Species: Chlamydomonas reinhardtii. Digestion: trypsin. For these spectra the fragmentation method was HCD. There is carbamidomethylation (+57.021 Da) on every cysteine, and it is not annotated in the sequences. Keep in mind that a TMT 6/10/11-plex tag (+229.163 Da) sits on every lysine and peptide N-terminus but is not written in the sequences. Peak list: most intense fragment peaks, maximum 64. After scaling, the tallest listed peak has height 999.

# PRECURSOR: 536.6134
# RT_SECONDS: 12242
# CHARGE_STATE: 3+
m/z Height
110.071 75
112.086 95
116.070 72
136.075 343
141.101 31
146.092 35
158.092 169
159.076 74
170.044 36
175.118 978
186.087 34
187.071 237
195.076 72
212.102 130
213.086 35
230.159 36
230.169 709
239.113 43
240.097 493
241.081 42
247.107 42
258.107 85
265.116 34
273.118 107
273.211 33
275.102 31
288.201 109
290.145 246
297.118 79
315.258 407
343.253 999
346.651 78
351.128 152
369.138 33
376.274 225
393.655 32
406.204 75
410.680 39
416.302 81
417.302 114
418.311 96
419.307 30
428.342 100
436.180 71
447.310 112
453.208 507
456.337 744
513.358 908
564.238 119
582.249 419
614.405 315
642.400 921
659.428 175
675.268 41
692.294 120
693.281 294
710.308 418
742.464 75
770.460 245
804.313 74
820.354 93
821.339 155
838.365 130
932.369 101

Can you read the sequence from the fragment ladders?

The precursor m/z of 536.6134 at charge 3+ translates to a neutral mass of 1606.818 Da.

For the y series, read from the C-terminus and start from water plus a proton (19.018):
y1 175.118: +156.100 = R
y2 290.145: +115.027 = D
y3 453.208: +163.063 = Y
y4 582.249: +129.041 = E
y5 710.308: +128.059 = Q
y6 838.365: +128.057 = Q
Going from the last y ion to the whole peptide (MH+): 769.46 = an unassigned stretch

b series (read from the N-terminus; start 1.007, a proton):
b1 343.253: +342.246 = L/I with the terminal +229.16
b2 456.337: +113.084 = L/I
b3 513.358: +57.021 = G
b4 642.400: +129.042 = E
b5 770.460: +128.060 = Q

IIGEQQQEYDR is the matched peptide, and its calculated mass is 1606.815 Da. The steps do not tell L from I, so the letters chosen there are not shown by the ladders.

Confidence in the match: near certain
Annotated peaks:
343.253 → b1
175.118 → y1
642.400 → b4
513.358 → b3
456.337 → b2
230.169 → tag ion
453.208 → y3
240.097 → EQ-H2O internal
582.249 → y4
710.308 → y5
315.258 → a1
136.075 → imm. Y
614.405 → a4
693.281 → y5-NH3
290.145 → y2
770.460 → b5
187.071 → GE internal
158.092 → y1-NH3
821.339 → y6-NH3
838.365 → y6
692.294 → y5-H2O
564.238 → y4-H2O
273.118 → y2-NH3
428.342 → a2
112.086 → imm. R-NH3
820.354 → y6-H2O
258.107 → EQ internal
346.651 → y5-H2O 2+
742.464 → a5
159.076 → GE-CO internal
436.180 → y3-NH3
410.680 → y6-H2O 2+